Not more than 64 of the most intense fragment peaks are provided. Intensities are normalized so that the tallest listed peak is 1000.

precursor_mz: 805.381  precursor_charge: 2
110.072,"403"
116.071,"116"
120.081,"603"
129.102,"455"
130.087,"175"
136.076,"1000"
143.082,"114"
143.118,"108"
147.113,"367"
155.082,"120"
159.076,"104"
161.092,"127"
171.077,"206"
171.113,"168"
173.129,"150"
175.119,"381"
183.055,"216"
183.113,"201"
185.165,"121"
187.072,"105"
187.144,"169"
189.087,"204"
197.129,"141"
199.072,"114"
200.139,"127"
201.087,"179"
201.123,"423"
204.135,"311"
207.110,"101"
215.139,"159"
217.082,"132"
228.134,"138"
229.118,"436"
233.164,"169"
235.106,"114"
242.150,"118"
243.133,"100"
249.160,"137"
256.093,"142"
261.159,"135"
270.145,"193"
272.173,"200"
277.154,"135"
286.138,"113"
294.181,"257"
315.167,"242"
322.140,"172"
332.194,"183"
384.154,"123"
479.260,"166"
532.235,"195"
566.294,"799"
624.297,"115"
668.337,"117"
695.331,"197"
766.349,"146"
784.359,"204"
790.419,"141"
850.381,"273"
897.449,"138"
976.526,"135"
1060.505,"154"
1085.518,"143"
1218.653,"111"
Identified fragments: 147.113 is y1 +K, 204.135 is y2 +G, 332.194 is y3 +Q, 479.260 is y4 +F, 566.294 is y5 +S, 784.359 is y6 +W(diox), 897.449 is y7 +I, 1060.505 is y8 +Y, 229.118 is b2 +ID, 129.102 is y1-H2O, 130.087 is y1-NH3, 315.167 is y3-NH3, 766.349 is y6-H2O, 532.235 is b5-H2O, 201.123 is a2, 159.076 is internal TG, 189.087 is internal DT-CO, 199.072 is internal DT-H2O, 217.082 is internal DT, 235.106 is internal SF, 249.160 is internal YI-CO, 277.154 is internal YI, 322.140 is internal TGY, 384.154 is internal GYY, 120.081 is F immonium, 136.076 is Y immonium
Assignment: IDTGYYIW(diox)SFQGK, 90%
PTMs: dioxidation on W8 | Share of listed intensity explained: 54% | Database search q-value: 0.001 | Precursor neutral mass: 1608.747 Da

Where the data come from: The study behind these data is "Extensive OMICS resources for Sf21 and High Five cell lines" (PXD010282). The study covers Spodoptera frugiperda and Trichoplusia ni. The sample: strain: Sf21; material: cells; extract: tryptic peptides, high pH reversed-phase prefractionated; method: MaxQuant Andromeda peak list, HCD FTMS. Cleaved with trypsin. Charge deconvolution was applied to those fragments whose charge was readable.